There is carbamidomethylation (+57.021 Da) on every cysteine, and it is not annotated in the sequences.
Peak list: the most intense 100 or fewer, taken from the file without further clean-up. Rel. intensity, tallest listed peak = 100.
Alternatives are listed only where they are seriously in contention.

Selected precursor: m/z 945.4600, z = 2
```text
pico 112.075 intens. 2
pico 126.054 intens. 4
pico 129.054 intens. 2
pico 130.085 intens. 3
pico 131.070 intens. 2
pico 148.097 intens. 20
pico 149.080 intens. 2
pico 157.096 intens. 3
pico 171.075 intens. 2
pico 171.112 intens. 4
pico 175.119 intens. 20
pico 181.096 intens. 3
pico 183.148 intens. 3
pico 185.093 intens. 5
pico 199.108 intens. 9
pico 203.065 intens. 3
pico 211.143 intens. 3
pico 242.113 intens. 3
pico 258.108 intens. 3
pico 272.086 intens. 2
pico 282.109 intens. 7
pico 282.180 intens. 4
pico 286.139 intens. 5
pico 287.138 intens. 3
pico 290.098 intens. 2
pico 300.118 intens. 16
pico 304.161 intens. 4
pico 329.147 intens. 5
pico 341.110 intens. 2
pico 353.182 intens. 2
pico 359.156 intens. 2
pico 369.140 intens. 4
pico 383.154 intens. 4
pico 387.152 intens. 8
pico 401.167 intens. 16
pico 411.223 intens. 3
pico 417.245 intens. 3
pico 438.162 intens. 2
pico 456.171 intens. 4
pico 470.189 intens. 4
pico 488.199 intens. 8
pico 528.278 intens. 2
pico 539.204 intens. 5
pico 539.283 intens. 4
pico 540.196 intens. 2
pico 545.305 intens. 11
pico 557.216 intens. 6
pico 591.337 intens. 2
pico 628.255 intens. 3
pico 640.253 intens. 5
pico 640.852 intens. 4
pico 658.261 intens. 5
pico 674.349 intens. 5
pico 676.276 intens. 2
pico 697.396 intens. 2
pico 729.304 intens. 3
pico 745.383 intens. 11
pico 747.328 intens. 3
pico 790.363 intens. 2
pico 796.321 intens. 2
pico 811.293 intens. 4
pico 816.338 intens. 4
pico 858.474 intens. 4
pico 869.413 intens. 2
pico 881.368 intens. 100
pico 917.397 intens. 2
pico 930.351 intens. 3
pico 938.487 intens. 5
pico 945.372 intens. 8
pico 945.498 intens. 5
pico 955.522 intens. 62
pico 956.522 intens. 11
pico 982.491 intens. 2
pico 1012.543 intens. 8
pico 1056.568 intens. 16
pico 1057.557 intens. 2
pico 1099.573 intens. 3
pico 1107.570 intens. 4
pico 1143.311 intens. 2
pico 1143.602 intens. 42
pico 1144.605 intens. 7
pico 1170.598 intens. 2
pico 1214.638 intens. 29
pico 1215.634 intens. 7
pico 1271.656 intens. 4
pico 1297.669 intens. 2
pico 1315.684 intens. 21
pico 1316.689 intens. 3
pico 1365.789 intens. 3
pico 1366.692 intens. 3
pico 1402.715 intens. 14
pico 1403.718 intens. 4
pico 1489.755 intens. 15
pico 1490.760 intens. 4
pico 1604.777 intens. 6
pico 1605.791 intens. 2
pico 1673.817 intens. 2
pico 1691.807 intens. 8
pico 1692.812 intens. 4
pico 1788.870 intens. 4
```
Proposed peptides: unassigned

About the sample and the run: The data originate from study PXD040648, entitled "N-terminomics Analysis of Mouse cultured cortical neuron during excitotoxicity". Sample species: Mus musculus. The study asks which neuronal proteins are proteolytically processed during glutamate-induced excitotoxicity, using N-terminomics (TAILS) on cultured mouse cortical neurons. Untreated neurons and neurons treated with 100 µM glutamate, with or without 20 µM calpeptin, for 30 or 240 min were differentially dimethyl-labelled and combined 1:1, in three biological replicates. These runs appear to be fractions of a calpeptin plus glutamate, 240 min, replicate 3 mix. Recorded for this sample: strain: C57BL/6; material: primary cortical neurons (embryonic, 7 days in vitro); medium: neurobasal medium with B27; extract: N-terminal peptide enrichment (TAILS); fraction: fraction 1. Peptides were generated by digestion with trypsin. Instrument: LTQ Orbitrap, HCD.